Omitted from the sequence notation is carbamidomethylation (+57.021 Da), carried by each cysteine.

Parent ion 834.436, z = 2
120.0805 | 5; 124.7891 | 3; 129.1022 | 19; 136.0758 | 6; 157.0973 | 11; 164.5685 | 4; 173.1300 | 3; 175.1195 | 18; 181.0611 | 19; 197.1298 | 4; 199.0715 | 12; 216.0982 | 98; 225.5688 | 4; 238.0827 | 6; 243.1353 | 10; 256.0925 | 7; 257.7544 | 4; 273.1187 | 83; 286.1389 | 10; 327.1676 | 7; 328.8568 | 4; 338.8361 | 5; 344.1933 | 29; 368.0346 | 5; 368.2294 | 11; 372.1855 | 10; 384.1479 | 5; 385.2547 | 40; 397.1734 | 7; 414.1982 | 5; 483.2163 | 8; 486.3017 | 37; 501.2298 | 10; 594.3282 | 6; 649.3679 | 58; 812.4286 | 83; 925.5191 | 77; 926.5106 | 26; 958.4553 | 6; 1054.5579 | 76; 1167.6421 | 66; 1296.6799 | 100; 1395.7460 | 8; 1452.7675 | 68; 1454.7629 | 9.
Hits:
1. SQGVELELYYTPIR	99%
Molecular formula: C76H118N18O24
Theoretical neutral mass: 1666.8566 Da
Share of listed intensity explained: 90%
Measured neutral mass: 1666.857 Da
Peak assignments:
mz,ion
175.1195,y1
385.2547,y3
486.3017,y4
649.3679,y5
812.4286,y6
925.5191,y7
1054.5579,y8
1167.6421,y9
1296.6799,y10
1395.7460,y11
1452.7675,y12
216.0982,b2
273.1187,b3
372.1855,b4
501.2298,b5
368.2294,y3-NH3
199.0715,b2-NH3
256.0925,b3-NH3
483.2163,b5-H2O
344.1933,a4
129.1022,int(GV-CO)
157.0973,int(GV)
243.1353,int(EL)
286.1389,int(GVE)
414.1982,int(QGVE)
136.0758,imm Y
926.5106,y7 iso1

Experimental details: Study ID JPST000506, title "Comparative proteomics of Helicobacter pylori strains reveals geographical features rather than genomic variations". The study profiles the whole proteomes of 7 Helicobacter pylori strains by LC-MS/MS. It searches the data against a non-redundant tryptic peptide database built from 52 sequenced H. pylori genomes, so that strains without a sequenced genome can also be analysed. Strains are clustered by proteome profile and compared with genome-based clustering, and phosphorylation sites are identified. Sample conditions: organism: Helicobacter pylori. The protease here was trypsin.